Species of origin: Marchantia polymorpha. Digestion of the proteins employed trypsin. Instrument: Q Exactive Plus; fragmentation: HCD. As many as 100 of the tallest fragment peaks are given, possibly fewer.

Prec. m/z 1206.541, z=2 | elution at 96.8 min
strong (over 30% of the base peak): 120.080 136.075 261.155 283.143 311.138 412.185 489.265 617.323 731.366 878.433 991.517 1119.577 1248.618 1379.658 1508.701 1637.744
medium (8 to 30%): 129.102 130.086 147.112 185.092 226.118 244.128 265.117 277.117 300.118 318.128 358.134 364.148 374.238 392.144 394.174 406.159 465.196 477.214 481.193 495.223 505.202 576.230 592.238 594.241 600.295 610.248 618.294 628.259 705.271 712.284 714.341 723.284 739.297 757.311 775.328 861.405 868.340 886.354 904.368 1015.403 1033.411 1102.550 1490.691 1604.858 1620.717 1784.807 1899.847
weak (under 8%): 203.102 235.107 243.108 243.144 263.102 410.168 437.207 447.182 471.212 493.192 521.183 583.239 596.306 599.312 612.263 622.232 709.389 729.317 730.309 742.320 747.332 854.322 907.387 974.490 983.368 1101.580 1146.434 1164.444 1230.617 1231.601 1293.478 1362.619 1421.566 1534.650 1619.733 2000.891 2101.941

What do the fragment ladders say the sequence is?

The precursor ion at m/z 1206.541 carries charge 2+, so its neutral mass is 2411.067 Da.

y series read C-terminus first; origin at water plus a proton (19.018):
y1 147.112: +128.094 = K
y2 261.155: +114.043 = N
y3 374.238: +113.083 = L/I
y4 489.265: +115.027 = D
y5 617.323: +128.058 = Q
y6 731.366: +114.043 = N
y7 878.433: +147.067 = F
y8 991.517: +113.084 = L/I
y9 1119.577: +128.060 = Q
y10 1248.618: +129.041 = E
y11 1379.658: +131.040 = M
y12 1508.701: +129.043 = E
y13 1637.744: +129.043 = E
y14 1784.807: +147.063 = F
y15 1899.847: +115.040 = D
y16 2000.891: +101.044 = T
y17 2101.941: +101.050 = T
Between the last y ion and the whole peptide (MH+): 310.13 = possibly F + Y

From a start of one proton (1.007), the b ions read from the N-terminal end:
b2 311.138: +310.131 = possibly F + Y
b3 412.185: +101.047 = T
b5 628.259: +216.074 = possibly D + T, or E + S
b6 775.328: +147.069 = F
b7 904.368: +129.040 = E
b8 1033.411: +129.043 = E
b9 1164.444: +131.033 = M

Combined: <gap 310.131>TTDFEEMEQLFNQDLNK. These steps give only the mass of each gap. Leu and Ile weigh the same, so both are written L.

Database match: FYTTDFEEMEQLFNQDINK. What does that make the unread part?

310.131 = FY (calculated 310.132)
The whole peptide comes to 2411.063 Da, against 2411.067 measured.

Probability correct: 0.99
Explained peaks: imm F 120.080 | y(1)-H2O 129.102 | y(1)-NH3 130.086 | imm Y 136.075 | y(1) 147.112 | int(TT-H2O) 185.092 | int(TT) 203.102 | int(DF-CO) 235.107 | int(NQ) 243.108 | y(2)-H2O 243.144 | y(2)-NH3 244.128 | y(2) 261.155 | int(DF) 263.102 | int(YT) 265.117 | int(FE) 277.117 | a(2) 283.143 | int(TTD-H2O) 300.118 | b(2) 311.138 | int(TTD) 318.128 | int(NQD) 358.134 | int(TDF) 364.148 | y(3) 374.238 | int(DFE) 392.144 | b(3)-H2O 394.174 | int(FEE) 406.159 | b(3) 412.185 | int(TTDF) 465.196 | int(YTTD) 481.193 | y(4) 489.265 | int(TDFE) 493.192 | b(4)-H2O 495.223 | int(FNQD) 505.202 | int(DFEE) 521.183 | y(5)-H2O 599.312 | y(5)-NH3 600.295 | b(5)-H2O 610.248 | y(5) 617.323 | b(5) 628.259 | y(6)-NH3 714.341 | y(6) 731.366 | a(6) 747.332 | b(6)-H2O 757.311 | b(6) 775.328 | y(7)-NH3 861.405 | y(7) 878.433 | b(7)-H2O 886.354 | b(7) 904.368 | y(8)-NH3 974.490 | y(8) 991.517 | b(8)-H2O 1015.403 | b(8) 1033.411 | y(9)-NH3 1102.550 | y(9) 1119.577 | b(9)-H2O 1146.434 | b(9) 1164.444 | y(10)-H2O 1230.617 | y(10)-NH3 1231.601 | y(10) 1248.618 | y(11)-NH3 1362.619 | y(11) 1379.658 | y(12)-H2O 1490.691 | y(12) 1508.701 | y(13)-H2O 1619.733 | y(13)-NH3 1620.717 | y(13) 1637.744 | y(14) 1784.807 | y(15) 1899.847 | y(16) 2000.891 | y(17) 2101.941